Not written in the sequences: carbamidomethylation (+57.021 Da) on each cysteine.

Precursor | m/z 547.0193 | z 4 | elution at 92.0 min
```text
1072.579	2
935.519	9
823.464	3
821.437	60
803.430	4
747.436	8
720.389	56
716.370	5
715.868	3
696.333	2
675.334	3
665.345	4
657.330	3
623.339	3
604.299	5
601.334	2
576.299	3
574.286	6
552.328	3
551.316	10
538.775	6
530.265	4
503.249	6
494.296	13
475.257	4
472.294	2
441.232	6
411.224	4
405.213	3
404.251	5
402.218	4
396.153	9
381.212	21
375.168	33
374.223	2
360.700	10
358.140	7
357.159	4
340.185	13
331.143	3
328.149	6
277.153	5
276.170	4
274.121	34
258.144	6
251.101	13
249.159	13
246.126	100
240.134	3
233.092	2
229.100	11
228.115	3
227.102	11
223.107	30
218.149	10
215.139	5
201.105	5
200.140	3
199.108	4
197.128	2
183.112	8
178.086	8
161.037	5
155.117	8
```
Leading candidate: YSYLNNTGEAHSTPVFKEK
Est. probability: 90%
Molecular formula: C98H145N25O32; Precursor error: -0.3 ppm; Explained intensity: 17%; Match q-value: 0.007; Precursor neutral mass: 2184.048 Da; Order not fixed by the main ion series: Y1-S2, Y3-N6, G8-A10, S12-T13, P14-V15, K17-K19
Peak annotations: 223.11 (a2); 233.09 (b2-H2O); 251.10 (b2); 258.14 (y2-H2O); 374.22 (y6^2+); 396.15 (b3-H2O); 404.25 (y3); 551.32 (y4); 665.35 (y12^2+); 715.87 (y13^2+); 716.37 (y13^2+ M+1); 747.44 (y6); 935.52 (y8); 1072.58 (y9)

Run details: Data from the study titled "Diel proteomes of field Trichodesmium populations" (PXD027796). Sample conditions: organism: Trichodesmium; material: colonies of mixed morphology; setting: open ocean surface, subtropical Atlantic; extract: SDS protein extract, tryptic digest. Proteolysis: trypsin. Note that the instrument was Q Exactive HF.